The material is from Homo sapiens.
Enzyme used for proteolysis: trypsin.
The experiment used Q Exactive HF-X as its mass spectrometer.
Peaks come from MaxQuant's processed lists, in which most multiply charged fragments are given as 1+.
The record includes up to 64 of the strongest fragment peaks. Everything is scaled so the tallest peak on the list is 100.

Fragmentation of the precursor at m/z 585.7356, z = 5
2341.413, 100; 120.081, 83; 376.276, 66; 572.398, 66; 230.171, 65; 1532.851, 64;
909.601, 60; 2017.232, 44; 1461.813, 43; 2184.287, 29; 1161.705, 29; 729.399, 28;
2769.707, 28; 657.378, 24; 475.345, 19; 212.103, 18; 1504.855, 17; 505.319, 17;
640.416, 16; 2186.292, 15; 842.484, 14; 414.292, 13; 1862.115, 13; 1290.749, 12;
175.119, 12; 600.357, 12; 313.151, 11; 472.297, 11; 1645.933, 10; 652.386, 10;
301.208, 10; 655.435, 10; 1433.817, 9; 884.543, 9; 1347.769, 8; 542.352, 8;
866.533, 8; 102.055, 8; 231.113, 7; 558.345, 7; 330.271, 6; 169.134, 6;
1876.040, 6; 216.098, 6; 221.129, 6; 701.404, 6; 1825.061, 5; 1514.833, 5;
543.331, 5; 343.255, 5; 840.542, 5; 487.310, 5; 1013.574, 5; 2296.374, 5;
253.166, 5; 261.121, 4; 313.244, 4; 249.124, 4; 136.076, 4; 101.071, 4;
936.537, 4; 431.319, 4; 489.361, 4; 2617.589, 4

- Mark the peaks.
  376.276	y_1 +K(+229.16)
475.345	y_2 +V
572.398	y_3 +P
884.543	y_6 +PNT
301.208	b_1 +(+229.16)-A
414.292	b_2 +L
542.352	b_3 +Q
657.378	b_4 +D
1161.705	b_6 +FK(+229.16)
1290.749	b_7 +E
1347.769	b_8 +G
1461.813	b_9 +N
1532.851	b_10 +A
1645.933	b_11 +I
655.435	y_4-H2O
866.533	y_6-H2O
1514.833	b_10-H2O
1876.040	b_13-H2O
1433.817	a_9
1504.855	a_10
212.103	int. PN
216.098	int. NT
221.129	int. FT-CO
231.113	int. FT-H2O
249.124	int. FT
313.151	int. PNT
487.310	int. K(+229.16)E
101.071	Imm-Q
102.055	Imm-E
120.081	Imm-F
230.171	intact tag

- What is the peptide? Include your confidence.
  (+229.16)-ALQDFK(+229.16)EGNAIFTFPNTPVK(+229.16) 99%

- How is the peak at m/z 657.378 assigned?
  At m/z 657.378 the ion is b_4, which denotes the first 4 residues (ALQD), charge 1+.

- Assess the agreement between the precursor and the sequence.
  The expected m/z is 585.7356, making the error 0.0 ppm.